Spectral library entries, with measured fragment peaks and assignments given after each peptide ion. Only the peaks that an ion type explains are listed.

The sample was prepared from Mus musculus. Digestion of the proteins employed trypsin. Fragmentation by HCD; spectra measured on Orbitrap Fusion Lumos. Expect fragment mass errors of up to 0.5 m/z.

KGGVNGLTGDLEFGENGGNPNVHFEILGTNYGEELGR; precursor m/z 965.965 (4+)
* 120.2, 33 immonium F
* 136.1, 12 immonium Y
* 169.1, 13 b2-NH3
* 175.2, 12 y1
* 232.2, 13 y2
* 243.2, 12 b3
* 345.3, 18 y3
* 439.3, 12 b5-NH3
* 450.4, 16 b10++
* 474.4, 13 y4
* 571.5, 14 b12++
* 626.5, 28 b7
* 660.4, 50 y6
* 661.4, 22 y6 isotope
* 727.5, 16 b8
* 823.6, 38 y7 or b17++
* 868.0, 18 y15++
* 899.5, 66 b10
* 900.5, 34 b10 isotope
* 937.6, 26 y8
* 1012.6, 40 b11
* 1013.7, 28 b11 isotope
* 1023.2, 67 y18++
* 1095.6, 78 y10
* 1096.5, 47 y10 isotope
* 1137.3, 68 y21++
* 1141.6, 100 b12
* 1142.6, 53 b12 isotope
* 1194.3, 75 y22++
* 1208.7, 35 y11
* 1270.8, 30 b25++
* 1287.3, 61 y24++
* 1288.7, 56 b13
* 1321.7, 17 y12
* 1360.9, 28 y25++
* 1450.8, 17 y13
* 1597.9, 14 y14
Confidence in the match: 0.99

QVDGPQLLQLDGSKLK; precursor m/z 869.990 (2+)
* 129.1, 60 y1-H2O
* 147.1, 31 y1
* 200.2, 52 a2
* 211.1, 22 b2-NH3
* 260.2, 20 y2
* 325.3, 21 b3-H2O
* 497.4, 19 b5
* 532.4, 31 y5
* 608.3, 21 b6-NH3
* 647.4, 22 y6
* 670.6, 27 y12++
* 699.4, 29 y13++
* 721.4, 18 b7-NH3
* 760.6, 35 y7
* 861.4, 100 p-H2O++
* 888.5, 33 y8
* 962.5, 30 b9-NH3
* 963.5, 20 b9-NH3 isotope
* 1001.6, 41 y9
* 1114.7, 24 y10
* 1115.7, 21 y10 isotope
* 1242.8, 14 y11
* 1339.8, 18 y12
Confidence in the match: 0.99

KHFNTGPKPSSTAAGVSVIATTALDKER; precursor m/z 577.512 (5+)
* 157.1, 39 y1-H2O
* 175.1, 49 y1
* 266.2, 46 b2
* 396.2, 22 b3-NH3
* 432.3, 41 y3
* 456.2, 28 b8++
* 467.3, 35 y8++
* 503.0, 74 y9++
* 559.5, 100 y10++
* 642.0, 45 b12++
* 652.6, 74 y12++
* 660.3, 38 y5
* 677.4, 58 b13++
* 731.4, 63 y6
* 741.6, 64 b15++
* 832.4, 50 y7
* 833.5, 27 y7 isotope
* 910.5, 18 b8
* 933.5, 55 y8
* 934.5, 42 y8 isotope
* 1004.5, 71 y9
* 1005.5, 52 y9 isotope
* 1017.6, 12 b21-H2O++
* 1117.6, 35 y10
* 1118.6, 27 y10 isotope
Confidence in the match: 0.99

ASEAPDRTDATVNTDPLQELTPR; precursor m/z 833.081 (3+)
* 159.0, 32 b2
* 175.2, 26 y1
* 187.1, 38 y3++
* 270.1, 27 b3-H2O
* 272.3, 55 y2
* 288.2, 17 b3
* 355.2, 14 y3-H2O
* 359.2, 18 b4
* 373.3, 18 y3
* 468.3, 19 y4-H2O
* 477.6, 39 y8++
* 486.4, 16 y4
* 549.4, 21 b11-H2O++
* 615.4, 20 y5
* 743.4, 42 y6
* 744.5, 21 y6 isotope
* 856.5, 23 y7
* 943.4, 25 b9
* 953.5, 100 y8
* 954.6, 71 y8 isotope
* 1068.6, 19 y9
* 1097.5, 31 b11-H2O
* 1098.4, 17 b11-H2O isotope
* 1115.5, 23 b11
* 1116.5, 21 b11 isotope
* 1169.7, 24 y10
* 1214.6, 18 b12
* 1283.6, 14 y11
* 1544.7, 13 b15
Confidence in the match: 0.99

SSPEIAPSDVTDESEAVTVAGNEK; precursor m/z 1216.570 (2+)
* 175.1, 24 b2
* 254.1, 24 b3-H2O
* 383.1, 71 b4-H2O
* 401.2, 49 b4
* 447.3, 46 y4
* 496.3, 49 b5-H2O
* 514.2, 48 b5
* 518.2, 100 y5
* 519.2, 33 y5 isotope
* 567.3, 63 b6-H2O
* 585.3, 38 b6
* 617.5, 30 y12++ or y6
* 718.5, 63 y7
* 719.5, 34 y7 isotope
* 817.5, 25 y8
* 888.4, 21 y9
* 924.5, 27 y18++
* 960.2, 68 y19++
* 965.5, 24 b10-H2O
* 1104.5, 39 y11
* 1233.6, 29 y12
* 1348.7, 26 y13
* 1449.7, 21 y14
* 1847.7, 44 y18
Confidence in the match: 0.99